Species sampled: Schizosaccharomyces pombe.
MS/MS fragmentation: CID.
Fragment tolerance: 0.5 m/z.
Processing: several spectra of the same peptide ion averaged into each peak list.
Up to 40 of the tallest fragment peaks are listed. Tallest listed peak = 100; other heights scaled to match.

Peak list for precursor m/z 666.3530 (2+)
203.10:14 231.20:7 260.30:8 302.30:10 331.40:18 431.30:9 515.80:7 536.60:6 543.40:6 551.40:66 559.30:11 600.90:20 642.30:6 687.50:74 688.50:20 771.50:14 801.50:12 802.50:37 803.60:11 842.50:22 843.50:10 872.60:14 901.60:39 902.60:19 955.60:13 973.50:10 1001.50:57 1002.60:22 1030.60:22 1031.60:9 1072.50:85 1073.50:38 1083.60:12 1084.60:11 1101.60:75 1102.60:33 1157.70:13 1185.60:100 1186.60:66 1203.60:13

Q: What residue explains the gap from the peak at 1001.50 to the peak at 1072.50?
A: With a residue mass of 71.04, alanine (A) matches the gap of 71.00.

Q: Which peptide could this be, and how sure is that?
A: MVAEVDRAEALK (confidence 99%)

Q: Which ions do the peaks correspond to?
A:
y2 260.30
y3 331.40
y6 687.50
y7 802.50
y8 901.60
y9 1030.60
y9(2+) 515.80
y10 1101.60
y10(2+) 551.40
y11(2+) 600.90
b2 231.20
b3 302.30
b4 431.30
b7 801.50
b8 872.60
b9 1001.50
b10 1072.50
b11 1185.60
y10-H2O 1083.60
a2 203.10
a9 973.50
y6 iso1 688.50
y7 iso1 803.60
y8 iso1 902.60
b9 iso1 1002.60
y9 iso1 1031.60
b10 iso1 1073.50
y10 iso1 1102.60
b11 iso1 1186.60

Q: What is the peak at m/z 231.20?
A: Identity of m/z 231.20: b2 - the first 2 residues (MV), charge 1+.